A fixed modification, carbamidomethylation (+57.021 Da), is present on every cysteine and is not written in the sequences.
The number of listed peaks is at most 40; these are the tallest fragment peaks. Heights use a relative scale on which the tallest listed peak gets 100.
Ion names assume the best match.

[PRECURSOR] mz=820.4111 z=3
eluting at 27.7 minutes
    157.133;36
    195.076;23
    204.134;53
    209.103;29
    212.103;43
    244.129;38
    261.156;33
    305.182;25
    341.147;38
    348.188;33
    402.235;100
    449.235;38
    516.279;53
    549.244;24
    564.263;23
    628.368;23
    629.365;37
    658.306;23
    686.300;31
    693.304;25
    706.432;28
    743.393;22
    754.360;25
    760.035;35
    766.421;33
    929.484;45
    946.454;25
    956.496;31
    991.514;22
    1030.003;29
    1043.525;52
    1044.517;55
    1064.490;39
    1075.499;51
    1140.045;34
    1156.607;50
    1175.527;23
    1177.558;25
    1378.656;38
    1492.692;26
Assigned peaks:
  195.076 b2-NH3+
  204.134 y2+
  209.103 internal-HA
  212.103 b2+
  244.129 internal-DK
  305.182 y3+
  341.147 b3+
  402.235 y4+
  516.279 y5+
  549.244 b5+
  629.365 y6+
  658.306 a6+
  686.300 b6+
  766.421 y7+
  929.484 y8+
  946.454 b8+
  991.514 y17++
  1043.525 y9+
  1156.607 y10+
  1175.527 b10+
Best match: NPEHAHLFNDKINYHINPTGK (confidence 99%)
Monoisotopic mass: 2458.2142 Da
Error: -1.1 ppm
Matched intensity: 54%
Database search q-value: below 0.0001
From protein: S-adenosylmethionine synthase (metK, A5FJU1)
Taxon: Flavobacterium johnsoniae
Precursor neutral mass: 2458.211 Da
Residues whose order the peaks leave open: N1-P2, L7-F8, N9-D10, G20-K21

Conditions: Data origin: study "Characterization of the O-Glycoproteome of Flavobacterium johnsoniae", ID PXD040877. The sample was prepared from Flavobacterium johnsoniae UW101. Experimental condition: strain: UW101; extract: SDS-PAGE gel bands, trypsin digest. Protein digestion was performed with trypsin. MS instrument: Orbitrap Fusion Lumos.